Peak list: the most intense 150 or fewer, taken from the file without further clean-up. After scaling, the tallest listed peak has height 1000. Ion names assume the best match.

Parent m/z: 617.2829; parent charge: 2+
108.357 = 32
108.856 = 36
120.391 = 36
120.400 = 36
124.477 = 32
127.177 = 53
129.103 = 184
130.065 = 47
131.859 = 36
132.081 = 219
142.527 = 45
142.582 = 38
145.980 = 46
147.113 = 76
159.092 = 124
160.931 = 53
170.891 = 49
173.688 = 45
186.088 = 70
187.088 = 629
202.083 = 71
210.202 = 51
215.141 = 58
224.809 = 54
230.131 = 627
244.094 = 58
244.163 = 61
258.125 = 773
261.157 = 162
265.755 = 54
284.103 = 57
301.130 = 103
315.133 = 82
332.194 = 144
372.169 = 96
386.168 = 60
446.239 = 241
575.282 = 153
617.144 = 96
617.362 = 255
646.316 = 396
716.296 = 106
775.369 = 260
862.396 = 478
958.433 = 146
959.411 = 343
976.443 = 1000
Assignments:
m/z 147.113: y1 +K
m/z 261.157: y2 +N
m/z 332.194: y3 +A
m/z 446.239: y4 +N
m/z 575.282: y5 +E
m/z 646.316: y6 +A
m/z 775.369: y7 +E
m/z 862.396: y8 +S
m/z 976.443: y9 +N
m/z 258.125: b2 +AW
m/z 372.169: b3 +N
m/z 129.103: y1-H2O
m/z 958.433: y9-H2O
m/z 959.411: y9-NH3
m/z 230.131: a2
m/z 186.088: int(NA)
m/z 202.083: int(NS)
m/z 244.094: int(EN)
m/z 301.130: int(WN)
m/z 315.133: int(AEN)
m/z 386.168: int(AENA)
m/z 159.092: imm(W)
Match: AWNSEAENANK
Estimated confidence: 99%
Modified residues: none
Formula: C51H76N16O20
Precursor error: +7.3 ppm
Explained intensity: 72%
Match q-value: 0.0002
Order not shown by the fragments: A1-W2

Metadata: The protease used was trypsin. Run on Orbitrap Fusion Lumos, fragmented with HCD.